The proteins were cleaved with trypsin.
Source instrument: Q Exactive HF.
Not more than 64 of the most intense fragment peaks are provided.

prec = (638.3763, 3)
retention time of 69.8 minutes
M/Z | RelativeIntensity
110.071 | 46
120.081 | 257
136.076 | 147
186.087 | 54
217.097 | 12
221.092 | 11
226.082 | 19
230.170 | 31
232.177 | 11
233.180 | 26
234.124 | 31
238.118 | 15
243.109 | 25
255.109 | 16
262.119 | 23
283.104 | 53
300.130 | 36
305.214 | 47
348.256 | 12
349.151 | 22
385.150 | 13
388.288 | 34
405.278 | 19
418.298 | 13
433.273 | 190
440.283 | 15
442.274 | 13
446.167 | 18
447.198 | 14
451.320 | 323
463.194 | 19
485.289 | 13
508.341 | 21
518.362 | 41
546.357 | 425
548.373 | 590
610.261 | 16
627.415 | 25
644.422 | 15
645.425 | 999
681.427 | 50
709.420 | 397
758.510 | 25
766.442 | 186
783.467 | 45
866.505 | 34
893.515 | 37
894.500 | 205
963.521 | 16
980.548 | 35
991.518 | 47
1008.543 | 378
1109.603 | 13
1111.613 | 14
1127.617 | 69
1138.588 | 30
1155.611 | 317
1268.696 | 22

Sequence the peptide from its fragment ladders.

Precursor neutral mass is 1912.107 Da (m/z 638.3763, charge state 3+).

y-ion series, C-terminus onward, starting at 19.018 (water plus a proton):
y1 451.320: +432.302 = K(+304.21)
y2 548.373: +97.053 = P
y3 645.425: +97.052 = P
y4 758.510: +113.085 = L/I
Remaining mass between the last y ion and MH+: 1154.60 = a gap (residues unknown)

For the b series, read from the N-terminus and start from a proton (1.007):
b1 433.273: +432.266 = Q with the terminal +304.21
b2 546.357: +113.084 = L/I
b3 709.420: +163.063 = Y
b4 766.442: +57.022 = G
b5 894.500: +128.058 = Q
b6 1008.543: +114.043 = N
b7 1155.611: +147.068 = F
b8 1268.696: +113.085 = L/I
Remainder from the last b ion to MH+ minus water: 626.41 = a gap (residues unknown)

The spectrum matches [TMTpro]-QIYGQNFIPPK[TMTpro], whose calculated mass is 1912.107 Da. Note that the steps do not separate L from I.

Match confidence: 99%
Labelled peaks: imm F 120.081 | imm Y 136.076 | internal GQ 186.087 | internal YG 221.092 | internal NF-28 234.124 | internal QN 243.109 | internal NF 262.119 | internal GQN 300.130 | tag ion 305.214 | internal YGQ 349.151 | a1 405.278 | b1 433.273 | internal GQNF 447.198 | y1 451.320 | internal YGQN 463.194 | a2 518.362 | b2 546.357 | y2 548.373 | y3-18 627.415 | y3 645.425 | a3 681.427 | b3 709.420 | y4 758.510 | b4 766.442 | a5 866.505 | b5 894.500 | a6 980.548 | b6-17 991.518 | b6 1008.543 | a7 1127.617 | b7-17 1138.588 | b7 1155.611 | b8 1268.696